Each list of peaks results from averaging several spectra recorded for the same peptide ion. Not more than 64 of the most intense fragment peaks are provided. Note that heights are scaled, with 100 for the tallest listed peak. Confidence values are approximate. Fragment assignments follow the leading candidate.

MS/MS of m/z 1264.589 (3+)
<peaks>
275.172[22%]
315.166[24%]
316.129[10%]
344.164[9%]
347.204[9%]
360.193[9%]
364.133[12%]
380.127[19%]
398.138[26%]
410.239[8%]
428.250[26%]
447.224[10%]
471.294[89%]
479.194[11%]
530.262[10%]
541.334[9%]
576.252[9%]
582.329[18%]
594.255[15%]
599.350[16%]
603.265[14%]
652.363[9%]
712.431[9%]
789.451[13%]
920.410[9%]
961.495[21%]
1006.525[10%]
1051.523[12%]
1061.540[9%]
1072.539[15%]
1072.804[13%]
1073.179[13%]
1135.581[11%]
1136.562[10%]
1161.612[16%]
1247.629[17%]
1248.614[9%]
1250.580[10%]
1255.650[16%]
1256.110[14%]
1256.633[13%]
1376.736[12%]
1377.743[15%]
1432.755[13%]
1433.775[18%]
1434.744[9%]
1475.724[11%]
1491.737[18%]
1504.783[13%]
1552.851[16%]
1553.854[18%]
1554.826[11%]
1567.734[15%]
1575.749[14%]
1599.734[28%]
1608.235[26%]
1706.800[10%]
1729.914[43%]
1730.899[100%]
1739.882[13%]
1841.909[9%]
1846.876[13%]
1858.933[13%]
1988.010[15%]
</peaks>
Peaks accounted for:
- y3, 275.172
- int. M[+15.9949]PV, 344.164
- b3-H2O, 380.127
- b3, 398.138
- y5, 471.294
- b5-CH4SO, 530.262
- b5-H2O, 576.252
- y6-NH3, 582.329
- b5, 594.255
- y6, 599.350
- y7, 712.431
- y9, 1006.525
- y10, 1135.581
- y12, 1376.736
- y12 isotope, 1377.743
- y13, 1491.737
- y29-CH4SO²⁺, 1567.734
- y29²⁺, 1599.734
Ranked matches:
1. YSM[+15.9949]PVPMMNIINGGEHADNNVDIQEFM[+15.9949]IQPVGAK (prob. 0.90)
Elemental formula: C163H255N43O53S4 | Monoisotopic mass: 3790.7463 Da | Bond coverage: 10 of 33 | Protein: Enolase (eno, P0A6P9) | Location: 144-177 | Taxon: Escherichia coli

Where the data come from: Source organism: Escherichia coli. MS/MS fragmentation: HCD.